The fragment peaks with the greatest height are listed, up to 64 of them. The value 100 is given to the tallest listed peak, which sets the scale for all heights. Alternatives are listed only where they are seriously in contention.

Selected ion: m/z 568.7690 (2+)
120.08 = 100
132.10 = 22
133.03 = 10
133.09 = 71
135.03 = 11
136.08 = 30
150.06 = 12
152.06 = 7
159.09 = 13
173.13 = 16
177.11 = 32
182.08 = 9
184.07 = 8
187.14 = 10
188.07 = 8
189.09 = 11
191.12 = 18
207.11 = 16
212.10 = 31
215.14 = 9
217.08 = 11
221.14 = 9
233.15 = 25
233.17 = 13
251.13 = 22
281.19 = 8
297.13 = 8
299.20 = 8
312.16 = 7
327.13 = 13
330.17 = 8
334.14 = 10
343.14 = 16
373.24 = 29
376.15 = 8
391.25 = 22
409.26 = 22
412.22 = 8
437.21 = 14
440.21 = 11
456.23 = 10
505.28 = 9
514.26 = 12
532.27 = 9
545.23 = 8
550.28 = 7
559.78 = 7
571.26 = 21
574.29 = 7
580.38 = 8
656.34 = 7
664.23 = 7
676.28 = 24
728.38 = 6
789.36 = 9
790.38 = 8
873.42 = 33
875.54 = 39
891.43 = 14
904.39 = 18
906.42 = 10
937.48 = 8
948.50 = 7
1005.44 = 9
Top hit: FADPNMLDTL, very strong, 99%
Chemical formula: C50H77N11O17S; Precursor mass error: +1.3 ppm; Intensity explained: 32%; Cleavages seen: 6 of 9; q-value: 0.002; Protein: Ubiquitin-like protein 7 (UBL7, Q96S82); Position in protein: 169-178; Taxon: Homo sapiens; Observed mass: 1135.523 Da; Order not fixed by the main ion series: F1-D3, P4-N5
Fragment ions:
120.08 = 100 (imm. F)
132.10 = 22 (y1)
133.03 = 10 (n/a)
133.09 = 71 (n/a)
135.03 = 11 (n/a)
136.08 = 30 (n/a)
150.06 = 12 (n/a)
152.06 = 7 (n/a)
159.09 = 13 (n/a)
173.13 = 16 (n/a)
177.11 = 32 (n/a)
182.08 = 9 (n/a)
184.07 = 8 (n/a)
187.14 = 10 (n/a)
188.07 = 8 (n/a)
189.09 = 11 (n/a)
191.12 = 18 (a2)
207.11 = 16 (n/a)
212.10 = 31 (n/a)
215.14 = 9 (y2-H2O)
217.08 = 11 (n/a)
221.14 = 9 (n/a)
233.15 = 25 (y2)
233.17 = 13 (n/a)
251.13 = 22 (n/a)
281.19 = 8 (n/a)
297.13 = 8 (n/a)
299.20 = 8 (n/a)
312.16 = 7 (n/a)
327.13 = 13 (int DPN)
330.17 = 8 (y3-H2O)
334.14 = 10 (b3)
343.14 = 16 (int PNM)
373.24 = 29 (n/a)
376.15 = 8 (n/a)
391.25 = 22 (n/a)
409.26 = 22 (n/a)
412.22 = 8 (n/a)
437.21 = 14 (n/a)
440.21 = 11 (n/a)
456.23 = 10 (int PNML)
505.28 = 9 (n/a)
514.26 = 12 (n/a)
532.27 = 9 (n/a)
545.23 = 8 (b5)
550.28 = 7 (n/a)
559.78 = 7 (n/a)
571.26 = 21 (int PNMLD)
574.29 = 7 (y5-H2O)
580.38 = 8 (n/a)
656.34 = 7 (n/a)
664.23 = 7 (n/a)
676.28 = 24 (b6)
728.38 = 6 (n/a)
789.36 = 9 (b7)
790.38 = 8 (n/a)
873.42 = 33 (n/a)
875.54 = 39 (n/a)
891.43 = 14 (n/a)
904.39 = 18 (b8)
906.42 = 10 (n/a)
937.48 = 8 (n/a)
948.50 = 7 (n/a)
1005.44 = 9 (b9)

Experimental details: Source species: Homo sapiens. Conditions of this sample: material: primary tumor tissue (rectum); clinical group: rectum adenocarcinoma; extract: HLA class I peptides (W6/32 immunoprecipitation). Note that the peptides were measured with no protease digestion. The measurements were made on Orbitrap Ascend.